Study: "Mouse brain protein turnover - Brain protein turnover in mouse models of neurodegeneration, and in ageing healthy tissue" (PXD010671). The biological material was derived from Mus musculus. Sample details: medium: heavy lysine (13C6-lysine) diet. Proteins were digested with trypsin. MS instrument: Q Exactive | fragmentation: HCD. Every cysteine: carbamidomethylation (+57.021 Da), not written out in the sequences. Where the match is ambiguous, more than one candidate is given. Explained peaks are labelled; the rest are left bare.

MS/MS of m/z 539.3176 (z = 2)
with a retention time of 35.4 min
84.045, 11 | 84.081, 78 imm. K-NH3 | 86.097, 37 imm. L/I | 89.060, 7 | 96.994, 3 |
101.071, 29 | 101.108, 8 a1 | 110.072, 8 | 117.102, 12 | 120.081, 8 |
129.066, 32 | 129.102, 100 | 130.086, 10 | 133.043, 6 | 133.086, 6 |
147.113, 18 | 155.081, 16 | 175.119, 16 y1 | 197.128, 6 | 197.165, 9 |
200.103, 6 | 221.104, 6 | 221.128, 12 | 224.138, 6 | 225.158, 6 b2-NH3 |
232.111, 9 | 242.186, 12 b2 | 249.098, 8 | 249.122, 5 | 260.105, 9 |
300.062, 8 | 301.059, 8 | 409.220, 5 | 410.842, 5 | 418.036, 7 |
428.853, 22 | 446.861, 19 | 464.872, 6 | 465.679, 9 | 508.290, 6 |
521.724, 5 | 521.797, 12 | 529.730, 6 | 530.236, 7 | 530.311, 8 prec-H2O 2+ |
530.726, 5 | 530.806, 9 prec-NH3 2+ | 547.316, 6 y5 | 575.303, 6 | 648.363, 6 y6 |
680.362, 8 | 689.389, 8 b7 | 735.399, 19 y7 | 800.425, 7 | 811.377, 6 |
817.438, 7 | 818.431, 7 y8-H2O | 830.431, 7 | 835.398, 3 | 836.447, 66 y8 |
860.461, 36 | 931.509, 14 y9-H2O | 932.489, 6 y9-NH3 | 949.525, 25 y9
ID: KLTSTSAITR (very strong, 99%)
Modified residues: none | Monoisotopic mass: 1076.6190 Da | Explained intensity: 37% | Bonds covered: 7 of 9 | Protein match: Phosphofurin acidic cluster sorting protein 1 (Pacs1, Q8K212) | Taxon: Mus musculus | Residues whose order the peaks leave open: S6-A7, I8-T9